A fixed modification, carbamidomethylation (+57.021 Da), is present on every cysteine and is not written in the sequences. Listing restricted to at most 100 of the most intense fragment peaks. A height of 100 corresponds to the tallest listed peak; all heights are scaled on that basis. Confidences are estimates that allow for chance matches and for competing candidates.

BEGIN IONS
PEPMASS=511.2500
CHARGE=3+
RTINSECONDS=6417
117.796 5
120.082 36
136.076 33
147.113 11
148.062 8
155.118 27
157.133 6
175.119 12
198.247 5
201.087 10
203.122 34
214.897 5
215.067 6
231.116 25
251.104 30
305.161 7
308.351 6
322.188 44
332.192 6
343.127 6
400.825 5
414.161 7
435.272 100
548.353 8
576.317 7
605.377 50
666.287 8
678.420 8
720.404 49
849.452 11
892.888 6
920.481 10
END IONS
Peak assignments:
mz,ion
175.12,y1
322.19,y2
435.27,y3
548.35,y4
605.38,y5
720.40,y6
849.45,y7
920.48,y8
231.12,b2
305.16,y2-NH3
203.12,a2
201.09,internal-AE
251.10,internal-YS
120.08,immonium F
136.08,immonium Y
Best candidate: VMYSMAEDGLLFR
Match confidence: 99%
Modified residues: none
Elemental formula: C68H106N16O20S2
Matched intensity: 78%
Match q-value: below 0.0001
Protein match: Cationic amino acid transporter 3 (Slc7a3, P70423)
Protein positions: 359-371
Measured neutral mass: 1530.728 Da
Order taken from the database: V1-M2, Y3-M5

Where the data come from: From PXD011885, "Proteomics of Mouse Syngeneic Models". This one is from Mus musculus. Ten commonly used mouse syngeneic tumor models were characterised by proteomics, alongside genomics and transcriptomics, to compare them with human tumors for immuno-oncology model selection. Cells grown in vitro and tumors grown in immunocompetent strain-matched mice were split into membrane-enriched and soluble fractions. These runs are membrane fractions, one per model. Recorded for this sample: strain: F9; tumor type: teratocarcinoma; extract: membrane-enriched fraction. Enzyme: trypsin. Setup: Q Exactive, HCD.